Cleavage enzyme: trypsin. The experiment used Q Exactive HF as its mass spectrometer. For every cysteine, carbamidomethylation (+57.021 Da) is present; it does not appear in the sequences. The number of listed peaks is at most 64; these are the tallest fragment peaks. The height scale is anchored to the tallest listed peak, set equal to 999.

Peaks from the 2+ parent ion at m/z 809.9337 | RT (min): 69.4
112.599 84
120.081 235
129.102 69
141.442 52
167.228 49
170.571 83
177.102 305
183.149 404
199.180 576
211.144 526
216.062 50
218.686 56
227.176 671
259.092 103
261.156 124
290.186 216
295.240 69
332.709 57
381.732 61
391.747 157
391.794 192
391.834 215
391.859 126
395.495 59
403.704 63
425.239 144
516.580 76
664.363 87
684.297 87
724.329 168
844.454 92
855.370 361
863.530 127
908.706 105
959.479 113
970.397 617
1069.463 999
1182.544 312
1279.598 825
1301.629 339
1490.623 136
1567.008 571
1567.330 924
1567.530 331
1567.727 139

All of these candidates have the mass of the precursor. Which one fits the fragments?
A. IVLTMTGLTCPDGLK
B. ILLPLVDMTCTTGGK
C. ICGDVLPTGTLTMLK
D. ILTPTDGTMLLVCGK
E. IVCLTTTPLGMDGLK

B, that is, ILLPLVDMTCTTGGK. Matches (b and y ions) = 0 for A, 8 for B, 0 for C, 1 for D and 0 for E.

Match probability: 90%
Fragment annotation: y3 at 261.156, y7 at 724.329, y8 at 855.370, y9 at 970.397, y10 at 1069.463, y11 at 1182.544, y12 at 1279.598, b2 at 227.176, y1-H2O at 129.102, a2 at 199.180, internal LP-CO at 183.149, internal LP at 211.144, internal PLVD at 425.239